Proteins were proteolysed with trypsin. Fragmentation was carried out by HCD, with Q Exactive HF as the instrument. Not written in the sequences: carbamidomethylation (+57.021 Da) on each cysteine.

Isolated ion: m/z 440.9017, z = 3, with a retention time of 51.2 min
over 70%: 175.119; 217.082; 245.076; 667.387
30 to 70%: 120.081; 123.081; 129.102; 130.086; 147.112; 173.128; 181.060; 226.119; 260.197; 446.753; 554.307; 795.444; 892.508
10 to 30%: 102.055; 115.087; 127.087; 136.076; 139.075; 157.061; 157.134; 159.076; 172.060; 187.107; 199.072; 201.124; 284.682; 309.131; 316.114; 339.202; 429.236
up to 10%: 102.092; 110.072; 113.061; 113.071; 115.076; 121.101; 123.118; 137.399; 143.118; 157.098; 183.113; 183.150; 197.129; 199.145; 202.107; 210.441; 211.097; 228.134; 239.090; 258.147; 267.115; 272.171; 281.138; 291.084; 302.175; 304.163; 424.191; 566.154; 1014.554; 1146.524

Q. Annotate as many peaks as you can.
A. 102.055: immonium E; 110.072: immonium H; 175.119: y1; 217.082: a2; 245.076: b2; 304.163: y2; 316.114: b3; 339.202: internal-LPQ; 424.191: y3-NH3; 446.753: y7++; 554.307: y4; 667.387: y5; 795.444: y6; 892.508: y7

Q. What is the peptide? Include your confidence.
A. DEALPQLLHER (prob. 99%)